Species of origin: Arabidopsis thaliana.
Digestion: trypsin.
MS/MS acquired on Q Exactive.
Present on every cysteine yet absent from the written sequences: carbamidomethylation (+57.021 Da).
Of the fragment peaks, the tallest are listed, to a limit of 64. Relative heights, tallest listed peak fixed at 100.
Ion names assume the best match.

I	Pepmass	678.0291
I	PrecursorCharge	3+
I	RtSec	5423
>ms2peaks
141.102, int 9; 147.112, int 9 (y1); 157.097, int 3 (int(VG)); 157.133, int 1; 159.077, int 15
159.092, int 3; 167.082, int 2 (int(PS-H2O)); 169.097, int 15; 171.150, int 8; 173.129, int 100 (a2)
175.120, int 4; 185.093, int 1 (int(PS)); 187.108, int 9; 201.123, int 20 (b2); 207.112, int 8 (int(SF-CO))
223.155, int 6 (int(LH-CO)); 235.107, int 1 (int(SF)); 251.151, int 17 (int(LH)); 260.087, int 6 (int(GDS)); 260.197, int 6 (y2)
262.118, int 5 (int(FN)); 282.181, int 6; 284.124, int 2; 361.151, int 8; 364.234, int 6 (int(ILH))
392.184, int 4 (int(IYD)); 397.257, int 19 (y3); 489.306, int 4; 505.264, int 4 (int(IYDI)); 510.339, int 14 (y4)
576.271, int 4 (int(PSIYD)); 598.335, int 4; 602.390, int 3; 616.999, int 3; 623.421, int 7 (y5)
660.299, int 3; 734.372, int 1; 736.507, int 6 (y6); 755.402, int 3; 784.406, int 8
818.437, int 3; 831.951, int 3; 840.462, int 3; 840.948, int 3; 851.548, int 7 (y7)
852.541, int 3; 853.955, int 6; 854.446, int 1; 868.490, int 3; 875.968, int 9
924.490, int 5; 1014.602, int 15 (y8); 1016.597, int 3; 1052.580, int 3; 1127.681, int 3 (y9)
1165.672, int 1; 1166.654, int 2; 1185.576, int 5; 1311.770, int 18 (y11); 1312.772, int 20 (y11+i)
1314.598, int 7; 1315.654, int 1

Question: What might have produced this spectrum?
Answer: TVGDSFNPSIYDIILHLK
Certainty: secure

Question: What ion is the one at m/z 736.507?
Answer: The identity of the m/z 736.507 peak is y6: the last 6 residues (IILHLK), charge 1+.